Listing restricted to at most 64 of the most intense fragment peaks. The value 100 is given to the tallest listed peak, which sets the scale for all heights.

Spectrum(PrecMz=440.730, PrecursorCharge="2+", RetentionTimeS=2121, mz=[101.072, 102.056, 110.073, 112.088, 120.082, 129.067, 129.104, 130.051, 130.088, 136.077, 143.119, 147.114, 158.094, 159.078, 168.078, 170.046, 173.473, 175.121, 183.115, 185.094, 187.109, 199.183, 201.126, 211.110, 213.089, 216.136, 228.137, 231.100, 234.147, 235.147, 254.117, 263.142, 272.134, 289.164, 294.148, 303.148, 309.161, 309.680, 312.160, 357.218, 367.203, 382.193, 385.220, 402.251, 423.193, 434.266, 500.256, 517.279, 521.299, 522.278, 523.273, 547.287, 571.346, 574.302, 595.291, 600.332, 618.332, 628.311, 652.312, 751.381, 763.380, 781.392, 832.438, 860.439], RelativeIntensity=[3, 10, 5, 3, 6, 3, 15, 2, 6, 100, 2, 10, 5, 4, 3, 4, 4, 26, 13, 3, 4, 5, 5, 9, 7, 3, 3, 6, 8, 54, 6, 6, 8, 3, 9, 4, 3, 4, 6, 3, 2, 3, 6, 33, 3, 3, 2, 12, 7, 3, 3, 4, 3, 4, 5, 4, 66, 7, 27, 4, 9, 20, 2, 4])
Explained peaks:
- y1 +R, 175.12
- y2 +N, 289.16
- y3 +L, 402.25
- y4 +D, 517.28
- y5 +T, 618.33
- y6 +Y, 781.39
- b2 +VY, 263.14
- y1-NH3, 158.09
- y3-NH3, 385.22
- y4-NH3, 500.26
- y6-H2O, 763.38
- y6-H2O^2, 382.19
- a2, 235.15
- internal LN, 228.14
- imm(R-NH3), 112.09
- imm(Y), 136.08
Possible sequences: {"VYTDLNR": 0.99}
PTMs: none | Chemical formula: C38H61N11O13 | Share of listed intensity explained: 57% | Backbone bonds with an ion: 6 of 6 | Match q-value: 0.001

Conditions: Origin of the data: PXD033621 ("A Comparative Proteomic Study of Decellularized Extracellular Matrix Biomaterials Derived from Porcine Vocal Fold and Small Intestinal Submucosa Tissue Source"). Sampled organism(s): Sus scrofa. Experimental condition: material: small intestinal submucosa; treatment: decellularized (commercial). Proteins were digested with trypsin. For these measurements the instrument was Orbitrap Fusion.